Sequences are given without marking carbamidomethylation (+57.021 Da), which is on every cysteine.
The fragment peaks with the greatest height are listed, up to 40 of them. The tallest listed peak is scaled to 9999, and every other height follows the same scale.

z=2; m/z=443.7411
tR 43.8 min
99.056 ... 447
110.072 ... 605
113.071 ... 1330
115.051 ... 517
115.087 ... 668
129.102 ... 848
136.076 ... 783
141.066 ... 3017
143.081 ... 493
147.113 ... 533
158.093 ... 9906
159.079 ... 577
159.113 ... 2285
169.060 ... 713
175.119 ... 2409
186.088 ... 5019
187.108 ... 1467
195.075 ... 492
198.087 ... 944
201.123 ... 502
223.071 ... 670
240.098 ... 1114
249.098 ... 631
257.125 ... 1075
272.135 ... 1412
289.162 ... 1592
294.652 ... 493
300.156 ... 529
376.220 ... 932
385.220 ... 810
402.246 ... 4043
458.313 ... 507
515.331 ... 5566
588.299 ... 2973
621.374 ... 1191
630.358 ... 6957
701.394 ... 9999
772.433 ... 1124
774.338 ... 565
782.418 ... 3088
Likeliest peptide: NAADIINR (confidence 0.99)
Modified residues: none; Elemental formula: C36H63N13O13; Monoisotopic mass: 885.4668 Da; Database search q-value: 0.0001; Precursor neutral mass: 885.468 Da; Order taken from the database: none
Assigned peaks:
- 115.087: AA-CO internal
- 143.081: AA internal
- 158.093: a2
- 169.060: b2-NH3
- 175.119: y1
- 186.088: b2
- 240.098: b3-NH3
- 257.125: b3
- 272.135: y2-NH3
- 289.162: y2
- 300.156: ADI internal
- 385.220: y3-NH3
- 402.246: y3
- 515.331: y4
- 630.358: y5
- 701.394: y6
- 772.433: y7

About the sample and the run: Material from Bombyx mori was analysed. Digestion was done with trypsin. Note that the data were acquired on Orbitrap Exploris 480 with HCD fragmentation.